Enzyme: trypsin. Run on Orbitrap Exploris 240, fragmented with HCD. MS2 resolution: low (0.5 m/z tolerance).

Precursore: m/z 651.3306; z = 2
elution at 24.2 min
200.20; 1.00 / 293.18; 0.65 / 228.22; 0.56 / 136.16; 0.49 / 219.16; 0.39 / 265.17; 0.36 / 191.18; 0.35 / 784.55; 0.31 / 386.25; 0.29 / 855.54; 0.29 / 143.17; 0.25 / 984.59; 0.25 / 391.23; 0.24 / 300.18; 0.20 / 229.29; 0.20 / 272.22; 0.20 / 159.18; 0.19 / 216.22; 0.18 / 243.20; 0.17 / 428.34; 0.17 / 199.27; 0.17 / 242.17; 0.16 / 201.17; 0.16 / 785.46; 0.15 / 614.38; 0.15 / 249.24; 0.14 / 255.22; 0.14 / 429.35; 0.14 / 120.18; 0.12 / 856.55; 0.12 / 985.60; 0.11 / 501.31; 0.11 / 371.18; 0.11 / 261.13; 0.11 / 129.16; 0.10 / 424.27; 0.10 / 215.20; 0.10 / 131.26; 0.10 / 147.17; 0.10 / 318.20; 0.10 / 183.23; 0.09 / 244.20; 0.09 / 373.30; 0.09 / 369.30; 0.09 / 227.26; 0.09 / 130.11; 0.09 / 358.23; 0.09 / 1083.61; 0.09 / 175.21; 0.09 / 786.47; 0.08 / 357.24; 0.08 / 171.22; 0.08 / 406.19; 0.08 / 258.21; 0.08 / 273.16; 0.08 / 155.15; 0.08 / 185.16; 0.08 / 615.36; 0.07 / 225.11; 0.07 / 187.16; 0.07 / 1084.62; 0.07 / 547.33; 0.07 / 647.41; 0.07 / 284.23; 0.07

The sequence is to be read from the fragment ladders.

Precursor record: m/z 651.3306 | charge 2+ | neutral mass 1300.647 Da.

y series, C-terminal residue first, counted from water plus a proton (19.018):
y1 175.21: +156.19 = R
y2 272.22: +97.01 = P
y3 386.25: +114.03 = N
y4 501.31: +115.06 = D
y5 614.38: +113.07 = L/I
y7 784.55: +170.17 = a gap, perhaps A + V, or G + L/I
y8 855.54: +70.99 = A
y9 984.59: +129.05 = E
y10 1083.61: +99.02 = V
What is left from the last y ion to MH+: 218.04 = a gap, perhaps A + F, or A + M(+15.99), or C + D, or M + S

b ions in order from the N-terminus, measured from a proton (1.007):
b2 219.16: +218.15 = a gap, perhaps A + F, or A + M(+15.99), or C + D, or M + S
b3 318.20: +99.04 = V

That gives [218.15 Da]VEA[170.17 Da]LDNPR; these steps do not settle the rest. Mass does not tell L from I, so L stands for either.

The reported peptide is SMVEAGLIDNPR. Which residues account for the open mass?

218.15 Da is SM, whose residues add up to 218.073.
170.17 Da is GL, whose residues add up to 170.106.
Peptide mass: 1300.645 Da (calculated).

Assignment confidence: confident, 99%
Assigned peaks:
y1: 175.21
a2: 191.18
b2: 219.16
y2-NH3: 255.22
y2: 272.22
b3-H2O: 300.18
b3: 318.20
y3-NH3: 369.30
y3: 386.25
y8++: 428.34
y4: 501.31
a6: 547.33
y5: 614.38
y5 M+1: 615.36
y7: 784.55
y7 M+1: 785.46
y8: 855.54
y8 M+1: 856.55
y9: 984.59
y9 M+1: 985.60
y10: 1083.61
y10 M+1: 1084.62